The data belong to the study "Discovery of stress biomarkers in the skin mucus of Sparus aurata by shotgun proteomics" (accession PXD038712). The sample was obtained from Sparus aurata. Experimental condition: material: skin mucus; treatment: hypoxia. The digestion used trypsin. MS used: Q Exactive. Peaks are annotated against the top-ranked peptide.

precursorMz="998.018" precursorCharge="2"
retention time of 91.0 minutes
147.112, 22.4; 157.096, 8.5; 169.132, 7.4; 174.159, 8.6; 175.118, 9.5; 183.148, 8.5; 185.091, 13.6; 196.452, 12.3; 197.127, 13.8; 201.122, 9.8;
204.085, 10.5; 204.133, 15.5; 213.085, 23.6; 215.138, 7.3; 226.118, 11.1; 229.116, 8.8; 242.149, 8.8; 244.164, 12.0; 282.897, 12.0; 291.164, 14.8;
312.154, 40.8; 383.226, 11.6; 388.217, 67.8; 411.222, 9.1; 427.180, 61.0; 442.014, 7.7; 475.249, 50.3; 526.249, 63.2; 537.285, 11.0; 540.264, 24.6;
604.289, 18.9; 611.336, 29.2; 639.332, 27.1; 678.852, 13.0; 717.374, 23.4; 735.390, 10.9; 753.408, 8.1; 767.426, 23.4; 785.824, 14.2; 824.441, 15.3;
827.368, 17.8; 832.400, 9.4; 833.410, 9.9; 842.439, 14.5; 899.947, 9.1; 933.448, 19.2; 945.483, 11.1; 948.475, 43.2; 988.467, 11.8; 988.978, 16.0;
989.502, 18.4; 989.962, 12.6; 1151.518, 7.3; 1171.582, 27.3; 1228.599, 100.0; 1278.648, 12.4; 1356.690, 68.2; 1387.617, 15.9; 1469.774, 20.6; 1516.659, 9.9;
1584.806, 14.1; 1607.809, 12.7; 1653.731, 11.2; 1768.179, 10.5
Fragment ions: 147.112 is y1 +K | 204.133 is y2 +G | 291.164 is y3 +S | 388.217 is y4 +P | 475.249 is y5 +S | 604.289 is y6 +E | 717.374 is y7 +I | 832.400 is y8 +D | 945.483 is y9 +I | 1171.582 is y11 +PE | 1228.599 is y12 +G | 1356.690 is y13 +K | 678.852 is y13^2 | 1469.774 is y14 +I | 735.390 is y14^2 | 1584.806 is y15 +D | 842.439 is y16^2 +V | 899.947 is y17^2 +D | 948.475 is y18^2 +P | 197.127 is b2 +VP | 312.154 is b3 +D | 411.222 is b4 +V | 526.249 is b5 +D | 639.332 is b6 +I | 767.426 is b7 +K | 824.441 is b8 +G | 1278.648 is b12 | 1607.809 is b15 +IES | 169.132 is a2 | 383.226 is a4 | 611.336 is a6 | 989.502 is precursor-NH3^2 | 157.096 is int(SP-CO) | 185.091 is int(SP) | 201.122 is int(DI-CO) | 213.085 is int(PD) | 229.116 is int(DI) | 427.180 is int(PDVD) | 540.264 is int(PDVDI) | 833.410 is y8 iso1
ID: VPDVDIKGPEIDIESPSGK
Match probability: 99%
Theoretical neutral mass: 1994.0208 Da
Explained intensity: 78%
Cleavages seen: 17 of 18
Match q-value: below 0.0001